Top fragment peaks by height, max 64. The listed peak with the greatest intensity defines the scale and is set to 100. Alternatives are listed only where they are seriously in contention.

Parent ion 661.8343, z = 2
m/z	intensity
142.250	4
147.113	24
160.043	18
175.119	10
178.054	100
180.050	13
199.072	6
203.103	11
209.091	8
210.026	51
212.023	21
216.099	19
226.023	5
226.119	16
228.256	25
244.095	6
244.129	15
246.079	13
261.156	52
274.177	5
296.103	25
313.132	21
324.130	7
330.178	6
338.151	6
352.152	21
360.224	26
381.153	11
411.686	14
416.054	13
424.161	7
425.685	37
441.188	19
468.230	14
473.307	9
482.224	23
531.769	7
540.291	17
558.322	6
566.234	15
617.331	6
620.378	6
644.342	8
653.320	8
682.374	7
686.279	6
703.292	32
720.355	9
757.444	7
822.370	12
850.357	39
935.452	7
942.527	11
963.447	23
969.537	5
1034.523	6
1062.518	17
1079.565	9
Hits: {"[Carbamidomethyl]-GEHGQHFIVNK": "medium, 65%", "GE[Carbamidomethyl]HGQHFIVNK": "very low, 5%", "something unlisted": "very low, 30%"}
Neutral mass: 1321.654 Da
Peak assignments, taking the likeliest candidate:
142.250	4	?
147.113	24	y1
160.043	18	?
175.119	10	?
178.054	100	?
180.050	13	?
199.072	6	?
203.103	11	?
209.091	8	?
210.026	51	?
212.023	21	?
216.099	19	a2
226.023	5	?
226.119	16	?
228.256	25	?
244.095	6	b2
244.129	15	y2-NH3
246.079	13	?
261.156	52	y2
274.177	5	?
296.103	25	?
313.132	21	?
324.130	7	int(EHG)
330.178	6	?
338.151	6	?
352.152	21	b6++
360.224	26	y3
381.153	11	b3
411.686	14	?
416.054	13	?
424.161	7	?
425.685	37	b7++
441.188	19	?
468.230	14	?
473.307	9	y4
482.224	23	b8++
531.769	7	b9++
540.291	17	y9++
558.322	6	?
566.234	15	b5
617.331	6	?
620.378	6	y5
644.342	8	?
653.320	8	parent-NH3++
682.374	7	?
686.279	6	?
703.292	32	b6
720.355	9	?
757.444	7	y6
822.370	12	a7
850.357	39	b7
935.452	7	a8
942.527	11	y8
963.447	23	b8
969.537	5	?
1034.523	6	a9
1062.518	17	b9
1079.565	9	y9

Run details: The origin of the sample is Temnothorax nylanderi. Proteolytic enzyme: trypsin. The fragmentation method was HCD, and the measurements were made on Q Exactive HF.